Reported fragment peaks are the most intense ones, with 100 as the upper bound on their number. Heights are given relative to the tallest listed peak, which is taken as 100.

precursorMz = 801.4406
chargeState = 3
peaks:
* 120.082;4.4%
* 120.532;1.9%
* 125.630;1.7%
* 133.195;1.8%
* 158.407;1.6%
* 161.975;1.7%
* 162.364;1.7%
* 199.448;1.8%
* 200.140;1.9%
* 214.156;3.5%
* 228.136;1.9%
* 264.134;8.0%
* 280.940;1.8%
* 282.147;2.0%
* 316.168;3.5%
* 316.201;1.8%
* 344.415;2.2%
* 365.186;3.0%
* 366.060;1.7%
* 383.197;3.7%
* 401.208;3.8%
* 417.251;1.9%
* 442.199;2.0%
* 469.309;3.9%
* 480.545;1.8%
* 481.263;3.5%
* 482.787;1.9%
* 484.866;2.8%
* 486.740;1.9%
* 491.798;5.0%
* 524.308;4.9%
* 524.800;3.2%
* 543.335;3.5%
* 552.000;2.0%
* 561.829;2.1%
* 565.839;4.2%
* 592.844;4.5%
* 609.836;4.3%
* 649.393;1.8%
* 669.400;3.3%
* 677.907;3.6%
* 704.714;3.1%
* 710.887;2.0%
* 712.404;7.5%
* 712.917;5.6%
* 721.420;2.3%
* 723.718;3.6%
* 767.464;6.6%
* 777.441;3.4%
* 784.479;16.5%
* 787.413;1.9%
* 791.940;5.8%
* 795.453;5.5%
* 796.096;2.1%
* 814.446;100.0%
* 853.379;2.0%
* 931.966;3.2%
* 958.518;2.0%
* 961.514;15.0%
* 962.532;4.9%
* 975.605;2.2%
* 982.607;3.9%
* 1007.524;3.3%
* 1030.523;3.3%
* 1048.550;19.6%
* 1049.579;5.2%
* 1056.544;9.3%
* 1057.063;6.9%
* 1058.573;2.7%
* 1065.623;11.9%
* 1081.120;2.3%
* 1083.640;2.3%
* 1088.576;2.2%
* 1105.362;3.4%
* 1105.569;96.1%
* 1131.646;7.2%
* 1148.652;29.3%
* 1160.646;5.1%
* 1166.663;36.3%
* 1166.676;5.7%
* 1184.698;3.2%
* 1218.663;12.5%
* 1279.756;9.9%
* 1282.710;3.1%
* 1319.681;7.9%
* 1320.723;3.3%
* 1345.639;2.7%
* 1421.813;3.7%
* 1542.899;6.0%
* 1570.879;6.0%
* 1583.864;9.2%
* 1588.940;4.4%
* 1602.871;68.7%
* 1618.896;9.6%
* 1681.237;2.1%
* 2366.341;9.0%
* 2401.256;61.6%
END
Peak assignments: none made
Best candidate: no confident match
Precursor neutral mass: 2401.300 Da

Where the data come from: Sample conditions: organism: Paradiplonema papillatum; strain: ATCC 50162; material: cells; medium: ocean salt medium with 1% horse serum and 0.04% yeast extract; time: late exponential phase. Protein cleavage by trypsin. The instrument in this experiment was LTQ Orbitrap Elite. Where isotope peaks gave a fragment's charge, it was converted to its singly charged m/z.